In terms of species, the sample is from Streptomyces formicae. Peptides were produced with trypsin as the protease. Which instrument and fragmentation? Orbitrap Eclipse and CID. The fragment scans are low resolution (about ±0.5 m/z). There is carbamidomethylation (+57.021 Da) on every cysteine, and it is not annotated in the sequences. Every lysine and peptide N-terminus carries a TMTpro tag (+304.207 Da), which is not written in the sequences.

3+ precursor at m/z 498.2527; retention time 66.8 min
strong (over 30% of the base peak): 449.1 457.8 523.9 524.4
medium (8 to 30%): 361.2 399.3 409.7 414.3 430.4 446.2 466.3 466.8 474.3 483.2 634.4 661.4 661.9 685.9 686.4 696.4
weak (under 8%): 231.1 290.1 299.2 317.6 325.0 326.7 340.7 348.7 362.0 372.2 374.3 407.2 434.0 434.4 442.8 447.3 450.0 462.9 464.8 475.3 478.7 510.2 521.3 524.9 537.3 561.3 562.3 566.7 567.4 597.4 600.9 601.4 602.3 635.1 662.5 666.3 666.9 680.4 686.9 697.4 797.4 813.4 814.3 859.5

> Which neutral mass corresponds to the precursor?
1491.736 Da, the result of (m/z minus 1.00728) times 3.

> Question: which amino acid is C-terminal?
Arginine (R).

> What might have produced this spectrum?
YEVYCLADR (0.99)

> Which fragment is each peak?
449.1 = y7(2+), 696.4 = b3, 399.3 = y6(2+), 634.4 = y5, 430.4 = b4(2+), 361.2 = y3, 474.3 = y4, 797.4 = y6, 597.4 = b2, 697.4 = b3 iso1, 475.3 = y4 iso1, 859.5 = b4, 290.1 = y2, 362.0 = y3 iso1

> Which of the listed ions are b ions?
b2, b3 and b4.

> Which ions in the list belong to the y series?
y2, y3, y4, y5, y6 and y7.

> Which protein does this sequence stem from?
non-specific serine/threonine protein kinase (KY5_2389c, A0A291Q7F2), residues 5 to 13.